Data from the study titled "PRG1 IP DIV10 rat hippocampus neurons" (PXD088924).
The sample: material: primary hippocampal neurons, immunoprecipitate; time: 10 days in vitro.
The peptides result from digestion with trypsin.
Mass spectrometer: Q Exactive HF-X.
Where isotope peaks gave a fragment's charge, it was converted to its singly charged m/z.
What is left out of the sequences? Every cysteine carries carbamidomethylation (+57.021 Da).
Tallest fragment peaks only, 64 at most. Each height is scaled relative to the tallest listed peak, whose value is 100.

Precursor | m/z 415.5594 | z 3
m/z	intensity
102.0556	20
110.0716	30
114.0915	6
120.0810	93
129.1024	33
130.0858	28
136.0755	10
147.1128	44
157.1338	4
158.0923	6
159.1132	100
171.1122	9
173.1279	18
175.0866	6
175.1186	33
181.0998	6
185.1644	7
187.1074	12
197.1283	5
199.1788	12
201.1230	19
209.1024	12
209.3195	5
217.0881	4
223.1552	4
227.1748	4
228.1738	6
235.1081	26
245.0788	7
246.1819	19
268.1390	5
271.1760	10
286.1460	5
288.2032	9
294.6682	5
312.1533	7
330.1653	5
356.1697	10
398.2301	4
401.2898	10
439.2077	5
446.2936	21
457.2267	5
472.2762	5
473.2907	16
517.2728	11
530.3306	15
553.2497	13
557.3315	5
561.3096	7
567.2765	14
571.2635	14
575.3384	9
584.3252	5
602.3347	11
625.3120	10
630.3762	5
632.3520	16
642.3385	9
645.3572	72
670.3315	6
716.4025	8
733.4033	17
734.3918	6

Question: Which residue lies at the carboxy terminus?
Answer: That is lysine (K).

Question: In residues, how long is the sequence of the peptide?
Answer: Residue count: 11.

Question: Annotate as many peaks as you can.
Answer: 147.1128 [y1] | 246.1819 [y2] | 446.2936 [y4] | 575.3384 [y5] | 356.1697 [b3] | 457.2267 [b4] | 571.2635 [b5] | 670.3315 [b6] | 129.1024 [y1-H2O] | 130.0858 [y1-NH3] | 557.3315 [y5-H2O] | 439.2077 [b4-H2O] | 553.2497 [b5-H2O] | 642.3385 [a6] | 312.1533 [ESL-H2O internal] | 330.1653 [ESL internal] | 102.0556 [Imm-E] | 110.0716 [Imm-H] | 120.0810 [Imm-F]

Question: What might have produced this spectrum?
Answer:
* FAHTNVESLVK (prob. 0.99)

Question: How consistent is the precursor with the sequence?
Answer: Expected m/z 415.5593; deviation +0.2 ppm.

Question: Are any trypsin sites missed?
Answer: No, none.